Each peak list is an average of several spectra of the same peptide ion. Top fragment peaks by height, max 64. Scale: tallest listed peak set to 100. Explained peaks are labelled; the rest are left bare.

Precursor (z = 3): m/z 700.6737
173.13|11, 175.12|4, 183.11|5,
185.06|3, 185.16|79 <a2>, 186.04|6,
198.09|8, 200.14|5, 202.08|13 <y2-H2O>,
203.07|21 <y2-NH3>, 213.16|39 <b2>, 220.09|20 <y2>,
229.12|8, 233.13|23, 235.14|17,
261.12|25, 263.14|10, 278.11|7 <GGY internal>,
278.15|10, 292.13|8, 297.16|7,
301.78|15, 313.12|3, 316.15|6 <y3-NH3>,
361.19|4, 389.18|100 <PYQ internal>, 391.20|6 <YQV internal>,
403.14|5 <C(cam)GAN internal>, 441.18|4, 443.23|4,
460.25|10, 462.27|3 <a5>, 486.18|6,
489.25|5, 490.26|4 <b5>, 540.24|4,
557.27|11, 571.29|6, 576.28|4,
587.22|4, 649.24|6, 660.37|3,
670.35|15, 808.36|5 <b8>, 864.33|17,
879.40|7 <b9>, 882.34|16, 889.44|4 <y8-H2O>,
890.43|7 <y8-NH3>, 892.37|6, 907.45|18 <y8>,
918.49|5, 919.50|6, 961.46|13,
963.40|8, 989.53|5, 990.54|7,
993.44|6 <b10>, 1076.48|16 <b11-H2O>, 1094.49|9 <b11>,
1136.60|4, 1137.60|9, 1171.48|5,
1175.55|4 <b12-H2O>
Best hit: IVGGYTC(cam)GANTVPYQVSLNS
Estimated confidence: 90%
Modified residues: carbamidomethylation on C7 | Share of listed intensity explained: 52% | Order not fixed by the main ion series: I1-V2, G3-Y5, T6-G8, P13-L18, N19-S20

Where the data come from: This one is from Escherichia coli. Fragmentation technique: HCD.